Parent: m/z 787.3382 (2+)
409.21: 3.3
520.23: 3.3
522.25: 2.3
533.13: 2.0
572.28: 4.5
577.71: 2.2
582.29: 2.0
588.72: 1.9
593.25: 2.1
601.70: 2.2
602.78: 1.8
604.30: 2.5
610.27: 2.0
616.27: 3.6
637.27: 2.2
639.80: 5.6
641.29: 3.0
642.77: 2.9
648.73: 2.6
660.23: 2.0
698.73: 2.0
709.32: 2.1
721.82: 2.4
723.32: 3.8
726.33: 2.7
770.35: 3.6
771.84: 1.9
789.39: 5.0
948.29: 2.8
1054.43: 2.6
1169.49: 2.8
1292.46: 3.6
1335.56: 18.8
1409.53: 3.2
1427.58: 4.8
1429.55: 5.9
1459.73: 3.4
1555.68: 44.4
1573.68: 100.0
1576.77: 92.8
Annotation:
m/z 409.21: y_3
m/z 572.28: y_4
m/z 709.32: y_5
m/z 1054.43: y_8
m/z 1169.49: y_9
m/z 520.23: b_4
m/z 1427.58: b_11
m/z 1573.68: parent
Peptide: EFKDAC(+57.02)NHYFDK (fairly high, 90%)
Modified residues: carbamidomethylation on C6
Matched intensity: 34%
Bond coverage: 6 of 11
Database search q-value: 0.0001
Measured neutral mass: 1572.662 Da

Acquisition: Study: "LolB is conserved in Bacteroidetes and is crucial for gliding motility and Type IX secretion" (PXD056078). Source species: Flavobacterium johnsoniae. Protease: trypsin. Spectra were acquired on timsTOF Pro.